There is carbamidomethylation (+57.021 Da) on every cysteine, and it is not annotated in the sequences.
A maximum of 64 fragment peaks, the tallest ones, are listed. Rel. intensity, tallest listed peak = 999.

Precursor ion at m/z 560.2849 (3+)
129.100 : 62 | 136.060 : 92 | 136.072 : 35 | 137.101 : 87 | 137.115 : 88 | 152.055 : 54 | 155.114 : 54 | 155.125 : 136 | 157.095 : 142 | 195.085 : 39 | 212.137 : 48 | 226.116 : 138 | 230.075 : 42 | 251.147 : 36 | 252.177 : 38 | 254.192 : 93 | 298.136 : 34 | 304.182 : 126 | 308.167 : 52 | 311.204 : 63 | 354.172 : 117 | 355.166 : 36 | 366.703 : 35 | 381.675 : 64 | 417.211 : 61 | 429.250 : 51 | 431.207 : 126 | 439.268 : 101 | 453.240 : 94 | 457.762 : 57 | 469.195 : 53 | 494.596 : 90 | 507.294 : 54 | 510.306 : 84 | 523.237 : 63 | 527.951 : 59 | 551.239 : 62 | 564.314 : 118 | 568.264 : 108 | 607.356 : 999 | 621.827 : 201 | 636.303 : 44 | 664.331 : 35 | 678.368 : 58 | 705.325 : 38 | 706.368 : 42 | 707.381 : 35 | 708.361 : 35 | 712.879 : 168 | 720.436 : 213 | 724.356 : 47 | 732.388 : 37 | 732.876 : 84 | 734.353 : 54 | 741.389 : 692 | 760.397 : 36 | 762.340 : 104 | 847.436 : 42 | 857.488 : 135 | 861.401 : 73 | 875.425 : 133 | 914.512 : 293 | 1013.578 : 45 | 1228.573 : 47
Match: VGS(ph)LDNVGHLPAGGAVK(+8) (firm)
Chemical formula: C63[13C]6H116N19[15N]2O25P; Theoretical neutral mass: 1677.8331 Da; Mass error: -0.1 ppm; Share of listed intensity explained: 73%; Bond coverage: 13 of 16; Species: Homo sapiens
What each peak is: 607.356 [y7], 741.389 [y16-H3PO4++], 914.512 [y10], 720.436 [y8], 621.827 [y13++], 712.879 [y15-H3PO4++], 157.095 [b2], 226.116 [b3-H3PO4], 155.125 [y1], 857.488 [y9], 304.182 [y7++], 431.207 [b9-H3PO4++], 564.314 [y12++], 354.172 [internal PAGGA], 568.264 [b6-H3PO4], 439.268 [y5], 453.240 [internal PAGGAV], 254.192 [y2], 137.115 [y1-H2O], 510.306 [y6], 861.401 [b9-H3PO4], 129.100 [a2], 678.368 [y14++], 457.762 [y10++], 507.294 [y11++], 308.167 [internal GHL], 429.250 [y9++], 724.356 [b8-H3PO4], 1013.578 [y11], 230.075 [internal DN], 195.085 [internal GH], 251.147 [internal HL], 664.331 [b15-H3PO4++]

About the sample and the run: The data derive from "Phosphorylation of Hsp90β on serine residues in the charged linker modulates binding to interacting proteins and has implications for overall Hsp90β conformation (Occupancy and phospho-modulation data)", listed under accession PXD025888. This one is from Homo sapiens. Instrument | Orbitrap Fusion.